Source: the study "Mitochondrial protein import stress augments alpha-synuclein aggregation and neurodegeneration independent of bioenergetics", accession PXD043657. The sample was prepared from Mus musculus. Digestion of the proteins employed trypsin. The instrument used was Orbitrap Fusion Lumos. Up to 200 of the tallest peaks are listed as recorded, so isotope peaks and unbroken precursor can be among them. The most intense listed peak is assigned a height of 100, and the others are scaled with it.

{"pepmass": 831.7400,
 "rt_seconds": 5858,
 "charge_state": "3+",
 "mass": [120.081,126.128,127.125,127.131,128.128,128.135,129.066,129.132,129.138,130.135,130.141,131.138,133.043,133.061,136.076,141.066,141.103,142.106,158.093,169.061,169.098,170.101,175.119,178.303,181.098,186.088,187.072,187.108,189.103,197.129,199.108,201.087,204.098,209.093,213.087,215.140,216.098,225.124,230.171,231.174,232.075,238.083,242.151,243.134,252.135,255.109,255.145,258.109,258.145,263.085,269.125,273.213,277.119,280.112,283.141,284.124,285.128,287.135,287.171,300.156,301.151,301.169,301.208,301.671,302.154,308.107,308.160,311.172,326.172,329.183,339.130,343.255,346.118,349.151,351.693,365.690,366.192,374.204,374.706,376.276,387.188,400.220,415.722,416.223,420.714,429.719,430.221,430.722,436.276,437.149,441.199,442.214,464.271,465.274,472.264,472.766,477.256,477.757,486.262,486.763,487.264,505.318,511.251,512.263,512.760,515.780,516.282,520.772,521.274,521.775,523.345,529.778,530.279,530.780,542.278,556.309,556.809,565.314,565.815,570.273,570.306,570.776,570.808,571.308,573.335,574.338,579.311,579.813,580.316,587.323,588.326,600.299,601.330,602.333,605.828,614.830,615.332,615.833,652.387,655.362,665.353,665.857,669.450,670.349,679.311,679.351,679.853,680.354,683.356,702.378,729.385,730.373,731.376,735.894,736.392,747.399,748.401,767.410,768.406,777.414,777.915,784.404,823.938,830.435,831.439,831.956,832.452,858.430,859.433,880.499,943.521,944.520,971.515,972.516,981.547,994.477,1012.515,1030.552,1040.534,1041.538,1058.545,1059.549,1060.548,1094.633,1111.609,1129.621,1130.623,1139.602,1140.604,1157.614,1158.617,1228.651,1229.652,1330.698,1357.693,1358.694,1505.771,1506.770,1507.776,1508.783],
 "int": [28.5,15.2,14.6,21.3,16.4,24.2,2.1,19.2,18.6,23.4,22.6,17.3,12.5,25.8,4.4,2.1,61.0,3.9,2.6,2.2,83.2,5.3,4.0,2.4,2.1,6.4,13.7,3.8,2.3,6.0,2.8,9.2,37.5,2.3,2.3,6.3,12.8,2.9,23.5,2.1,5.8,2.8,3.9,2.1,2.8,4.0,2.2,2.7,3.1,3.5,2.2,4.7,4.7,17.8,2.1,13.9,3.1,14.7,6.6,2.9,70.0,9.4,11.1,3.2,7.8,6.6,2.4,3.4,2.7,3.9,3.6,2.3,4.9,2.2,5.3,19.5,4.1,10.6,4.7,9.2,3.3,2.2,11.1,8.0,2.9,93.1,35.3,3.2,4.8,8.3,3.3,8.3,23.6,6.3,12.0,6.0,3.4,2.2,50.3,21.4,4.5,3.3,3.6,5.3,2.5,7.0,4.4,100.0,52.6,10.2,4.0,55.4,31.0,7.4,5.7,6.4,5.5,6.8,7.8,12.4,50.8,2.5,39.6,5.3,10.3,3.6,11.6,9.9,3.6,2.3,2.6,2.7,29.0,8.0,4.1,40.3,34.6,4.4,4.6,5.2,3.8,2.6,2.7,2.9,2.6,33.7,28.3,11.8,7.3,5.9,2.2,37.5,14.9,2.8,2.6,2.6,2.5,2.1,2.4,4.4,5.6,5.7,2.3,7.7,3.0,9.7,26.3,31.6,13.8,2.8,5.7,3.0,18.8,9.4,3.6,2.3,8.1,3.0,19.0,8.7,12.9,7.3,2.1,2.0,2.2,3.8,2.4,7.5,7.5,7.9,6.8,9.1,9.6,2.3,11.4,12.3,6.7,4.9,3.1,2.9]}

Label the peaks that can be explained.
133.061 [y1+ +N], 204.098 [y2+ +A], 301.151 [y3+ +P], 301.208 [b1+ +(tmt)-A], 464.271 [b2+ +Y], 601.330 [b3+ +H], 301.169 [b3++], 730.373 [b4+ +E], 365.690 [b4++], 858.430 [b5+ +Q], 429.719 [b5++], 971.515 [b6+ +L], 486.262 [b6++], 1058.545 [b7+ +S], 529.778 [b7++], 1157.614 [b8+ +V], 579.311 [b8++], 1228.651 [b9+ +A], 614.830 [b9++], 1357.693 [b10+ +E], 679.351 [b10++], 735.894 [b11++ +I], 186.088 [y2-H2O+], 187.072 [y2-NH3+], 283.141 [y3-H2O+], 284.124 [y3-NH3+], 420.714 [b5-H2O++], 477.256 [b6-H2O++], 1040.534 [b7-H2O+], 520.772 [b7-H2O++], 1139.602 [b8-H2O+], 570.306 [b8-H2O++], 605.828 [b9-H2O++], 670.349 [b10-H2O++], 777.414 [b12-H2O++], 273.213 [a1+], 436.276 [a2+], 573.335 [a3+], 702.378 [a4+], 830.435 [a5+], 943.521 [a6+], 1030.552 [a7+], 1129.621 [a8+], 141.103 [internal PA-CO], 169.098 [internal PA], 187.108 [internal SV], 197.129 [internal IT-H2O], 201.087 [internal AE], 215.140 [internal IT], 216.098 [internal TN], 225.124 [internal EI-H2O], 232.075 [internal AC(cam)], 242.151 [internal QL], 243.134 [internal EI], 258.109 [internal EQ], 258.145 [internal SVA], 269.125 [internal TNA-H2O], 277.119 [internal FE], 280.112 [internal C(cam)F-CO], 287.135 [internal TNA], 300.156 [internal VAE], 308.107 [internal C(cam)F], 311.172 [internal QLS-H2O], 329.183 [internal QLS], 346.118 [internal NAC(cam)], 387.188 [internal SVAE], 400.220 [internal ITNA], 437.149 [internal C(cam)FE], 120.081 [Imm-F], 133.043 [Imm-C(cam)], 136.076 [Imm-Y], 230.171 [whole tag], 126.128 [reporter], 127.125 [reporter], 127.131 [reporter], 128.128 [reporter], 128.135 [reporter], 129.132 [reporter], 129.138 [reporter], 130.135 [reporter], 130.141 [reporter], 131.138 [reporter], 142.106 [internal PA-CO 13C], 170.101 [internal PA 13C], 231.174 [whole tag 13C], 285.128 [y3-NH3+ 13C], 301.671 [b3++ 13C], 366.192 [b4++ 13C], 430.221 [b5++ 13C], 430.722 [b5++ 13C2], 465.274 [b2+ 13C], 477.757 [b6-H2O++ 13C], 486.763 [b6++ 13C], 487.264 [b6++ 13C2], 521.274 [b7-H2O++ 13C], 521.775 [b7-H2O++ 13C2], 530.279 [b7++ 13C], 530.780 [b7++ 13C2], 570.808 [b8-H2O++ 13C], 571.308 [b8-H2O++ 13C2], 574.338 [a3+ 13C], 579.813 [b8++ 13C], 580.316 [b8++ 13C2], 602.333 [b3+ 13C], 615.332 [b9++ 13C], 615.833 [b9++ 13C2], 679.853 [b10++ 13C], 680.354 [b10++ 13C2], 731.376 [b4+ 13C], 736.392 [b11++ 13C], 777.915 [b12-H2O++ 13C], 831.439 [a5+ 13C], 859.433 [b5+ 13C], 944.520 [a6+ 13C], 972.516 [b6+ 13C], 1041.538 [b7-H2O+ 13C], 1059.549 [b7+ 13C], 1060.548 [b7+ 13C2], 1130.623 [a8+ 13C], 1140.604 [b8-H2O+ 13C], 1158.617 [b8+ 13C], 1229.652 [b9+ 13C], 1358.694 [b10+ 13C]

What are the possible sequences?
1. (tmt)-AYHEQLSVAEITNAC(cam)FEPAN 99%

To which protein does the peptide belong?
Tubulin alpha-1A chain (Tuba1a, P68369), residues 281 to 300 (shared; other genes: 4).